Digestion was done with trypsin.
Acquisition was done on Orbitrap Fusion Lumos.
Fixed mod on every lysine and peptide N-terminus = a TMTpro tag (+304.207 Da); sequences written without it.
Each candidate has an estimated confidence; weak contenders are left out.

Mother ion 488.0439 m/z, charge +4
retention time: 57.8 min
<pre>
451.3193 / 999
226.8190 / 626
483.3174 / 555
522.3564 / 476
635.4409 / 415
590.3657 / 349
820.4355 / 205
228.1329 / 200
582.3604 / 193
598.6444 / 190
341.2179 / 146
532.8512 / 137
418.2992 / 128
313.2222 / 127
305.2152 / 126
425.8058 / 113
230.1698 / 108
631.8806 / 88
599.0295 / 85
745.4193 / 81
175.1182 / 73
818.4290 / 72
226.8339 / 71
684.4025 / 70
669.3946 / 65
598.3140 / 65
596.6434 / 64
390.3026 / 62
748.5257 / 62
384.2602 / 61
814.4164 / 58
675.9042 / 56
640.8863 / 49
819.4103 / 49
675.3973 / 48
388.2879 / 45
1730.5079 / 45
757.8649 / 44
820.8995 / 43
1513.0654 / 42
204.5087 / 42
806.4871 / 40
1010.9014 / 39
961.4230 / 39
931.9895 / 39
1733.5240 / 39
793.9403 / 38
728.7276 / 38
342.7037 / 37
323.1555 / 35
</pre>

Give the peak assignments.
451.3193 -> y1 | 582.3604 -> y2 | 669.3946 -> y3 | 418.2992 -> b1 | 425.8058 -> b2(2+) | 483.3174 -> b3(2+) | 532.8512 -> b4(2+) | 590.3657 -> b5(2+) | 640.8863 -> b6(2+) | 684.4025 -> b7(2+) | 631.8806 -> b6-18(2+) | 675.3973 -> b7-18(2+) | 390.3026 -> a1 | 305.2152 -> whole tag | 675.9042 -> b7-18(2+) M+1

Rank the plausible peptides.
* LKDVDTSMK - 99%

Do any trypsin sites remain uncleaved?
The number of missed sites is 1: after K2.